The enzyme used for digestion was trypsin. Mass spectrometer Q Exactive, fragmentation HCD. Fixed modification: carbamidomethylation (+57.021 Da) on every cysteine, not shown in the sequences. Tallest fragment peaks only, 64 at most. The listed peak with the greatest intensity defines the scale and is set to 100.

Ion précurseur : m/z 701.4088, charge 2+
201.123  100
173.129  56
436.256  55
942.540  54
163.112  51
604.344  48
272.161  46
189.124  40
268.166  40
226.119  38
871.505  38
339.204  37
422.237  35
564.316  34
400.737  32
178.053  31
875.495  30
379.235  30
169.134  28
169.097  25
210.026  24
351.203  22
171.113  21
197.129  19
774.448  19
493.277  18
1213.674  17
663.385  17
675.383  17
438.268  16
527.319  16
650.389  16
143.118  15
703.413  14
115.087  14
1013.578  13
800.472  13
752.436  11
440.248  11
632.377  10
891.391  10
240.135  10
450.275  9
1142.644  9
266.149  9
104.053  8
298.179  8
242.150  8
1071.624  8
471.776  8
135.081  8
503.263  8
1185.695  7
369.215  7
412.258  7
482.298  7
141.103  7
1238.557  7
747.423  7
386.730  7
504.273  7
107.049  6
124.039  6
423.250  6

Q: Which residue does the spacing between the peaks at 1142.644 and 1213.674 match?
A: The step is 71.030; alanine (A) has residue mass 71.037 and matches it.

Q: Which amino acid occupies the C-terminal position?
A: A, alanine.

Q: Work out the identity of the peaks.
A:
- 171.113: y2-H2O
- 173.129: a2
- 189.124: y2
- 201.123: b2
- 240.135: internal-APA
- 242.150: y3-H2O
- 266.149: internal-PAP
- 268.166: internal-PVA
- 272.161: b3
- 339.204: internal-LPQ
- 351.203: b4-H2O
- 369.215: b4
- 379.235: internal-PAPL
- 412.258: a5
- 422.237: b5-H2O
- 436.256: internal-PLPQ
- 440.248: b5
- 493.277: internal-PQPVA
- 527.319: y6
- 564.316: internal-PQPVAA
- 604.344: internal-PAPLPQ
- 632.377: b7-H2O
- 650.389: b7
- 752.436: y8
- 875.495: b9
- 1071.624: b11
- 1142.644: b12
- 1185.695: a13
- 1213.674: b13

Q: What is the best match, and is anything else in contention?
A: {"SLAPAPLPQPVAAVA": "high, 99%"}

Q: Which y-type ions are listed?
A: y2, y6 and y8.